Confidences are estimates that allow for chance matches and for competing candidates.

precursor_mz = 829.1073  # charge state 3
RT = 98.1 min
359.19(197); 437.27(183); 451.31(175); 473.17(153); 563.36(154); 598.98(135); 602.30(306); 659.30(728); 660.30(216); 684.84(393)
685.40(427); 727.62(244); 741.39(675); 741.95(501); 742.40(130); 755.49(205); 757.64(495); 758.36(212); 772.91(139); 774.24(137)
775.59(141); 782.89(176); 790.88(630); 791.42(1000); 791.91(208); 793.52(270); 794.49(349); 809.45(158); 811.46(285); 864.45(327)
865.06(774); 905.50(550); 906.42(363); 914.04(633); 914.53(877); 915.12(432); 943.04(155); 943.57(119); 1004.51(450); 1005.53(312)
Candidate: [+304.2071]-SLVVMQYADGIVFVGENPSR
Reliability: 90%
Close rivals: n/a
Modified residues: a TMTpro tag on the N-terminus | Chemical formula: C105[13C]7H178N26[15N]2O33S | Matched intensity: 49% | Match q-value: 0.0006 | From protein: Proteasome subunit alpha (prcA, A0A291Q4N4) | Location: 29-48 | Species: Streptomyces formicae | Neutral mass: 2484.300 Da
What each peak is: {"b12++": 791.42, "y6": 659.30, "b11++": 741.39, "b14++": 914.04, "y8": 905.50, "y9": 1004.51, "b10++": 684.84, "y8 M+1": 906.42, "b13++": 864.45, "y9 M+1": 1005.53, "y5": 602.30, "y6 M+1": 660.30, "y7": 758.36, "y3": 359.19, "b7++": 563.36, "y4": 473.17, "b8++": 598.98}

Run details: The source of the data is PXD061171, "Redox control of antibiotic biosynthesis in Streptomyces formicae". This one is from Streptomyces formicae. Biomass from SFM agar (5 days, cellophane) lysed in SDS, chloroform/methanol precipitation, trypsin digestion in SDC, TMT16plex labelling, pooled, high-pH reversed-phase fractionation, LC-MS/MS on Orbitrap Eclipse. Sample details: material: whole-cell biomass; medium: SFM agar; time: 5 days growth. Proteins were proteolysed with trypsin. The instrument was Orbitrap Eclipse, and the fragmentation method was CID. Fragment m/z values are accurate only to about 0.5.